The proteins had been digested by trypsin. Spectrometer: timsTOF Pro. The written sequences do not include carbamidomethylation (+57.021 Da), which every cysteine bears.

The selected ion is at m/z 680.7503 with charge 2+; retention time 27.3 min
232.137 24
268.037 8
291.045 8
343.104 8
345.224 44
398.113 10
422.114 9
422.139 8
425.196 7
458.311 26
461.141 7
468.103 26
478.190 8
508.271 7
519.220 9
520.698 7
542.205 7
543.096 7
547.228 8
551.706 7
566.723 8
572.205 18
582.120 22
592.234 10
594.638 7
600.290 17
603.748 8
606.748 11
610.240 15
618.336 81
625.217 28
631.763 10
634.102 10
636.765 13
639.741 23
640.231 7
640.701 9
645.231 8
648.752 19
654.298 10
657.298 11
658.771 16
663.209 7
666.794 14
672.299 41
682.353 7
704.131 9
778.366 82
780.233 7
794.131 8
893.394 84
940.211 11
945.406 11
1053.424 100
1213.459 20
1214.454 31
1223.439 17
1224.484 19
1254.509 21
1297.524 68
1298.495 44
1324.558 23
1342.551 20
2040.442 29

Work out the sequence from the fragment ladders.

The precursor, m/z 680.7503 with charge state 2+, has neutral mass 1359.486 Da.

Series: y; read from: C-terminus; start: water plus a proton (19.018):
y2 232.137: +213.119 = a gap that may be G + R, or N + V (this step gives no order)
y3 345.224: +113.087 = L/I
y4 458.311: +113.087 = L/I
y5 618.336: +160.025 = C(+57.02)
y6 778.366: +160.030 = C(+57.02)
y7 893.394: +115.028 = D
y8 1053.424: +160.030 = C(+57.02)
y9 1213.459: +160.035 = C(+57.02)
Spacing between the final y ion and MH+: 147.03 = M(+15.99)

That gives M(+15.99)CCDCCLL{213.119}; these steps do not settle the rest. Read L as L or I.

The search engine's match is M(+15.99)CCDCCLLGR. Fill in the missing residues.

213.119 Da is GR, whose residues add up to 213.123.
Its calculated mass is 1359.486 Da, and the precursor gives 1359.486.

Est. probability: 0.99
Identified fragments: y8 = 1053.424, y7 = 893.394, y6 = 778.366, y5 = 618.336, y3 = 345.224, y4 = 458.311, b3 = 468.103, y2 = 232.137, y9 = 1213.459, p-CH4SO^2+ = 648.752